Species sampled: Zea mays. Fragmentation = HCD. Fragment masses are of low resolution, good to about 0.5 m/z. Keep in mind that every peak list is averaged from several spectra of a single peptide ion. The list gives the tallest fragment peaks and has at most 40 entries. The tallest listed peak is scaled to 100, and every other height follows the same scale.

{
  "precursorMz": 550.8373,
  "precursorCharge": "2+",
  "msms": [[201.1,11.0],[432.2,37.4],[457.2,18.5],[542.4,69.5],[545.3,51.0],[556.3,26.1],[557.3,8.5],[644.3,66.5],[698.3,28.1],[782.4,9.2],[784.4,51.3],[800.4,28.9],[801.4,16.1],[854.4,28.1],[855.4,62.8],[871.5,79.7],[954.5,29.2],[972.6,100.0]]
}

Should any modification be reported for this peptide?
No reportable modification.

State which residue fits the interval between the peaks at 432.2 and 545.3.
The match is leucine or isoleucine (L/I): gap 113.1, residue mass 113.1.

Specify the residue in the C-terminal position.
Lysine, i.e. K.

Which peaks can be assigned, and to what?
m/z 432.2: y4
m/z 545.3: y5 +L
m/z 644.3: y6 +V
m/z 871.5: y8 +QV
m/z 972.6: y9 +T
m/z 457.2: b4
m/z 556.3: b5 +V
m/z 784.4: b7 +LD
m/z 855.4: b8 +A
m/z 954.5: b9 +V
m/z 854.4: y8-NH3
m/z 557.3: b5 13C

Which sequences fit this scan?
* KTQVVLDAVK [99%]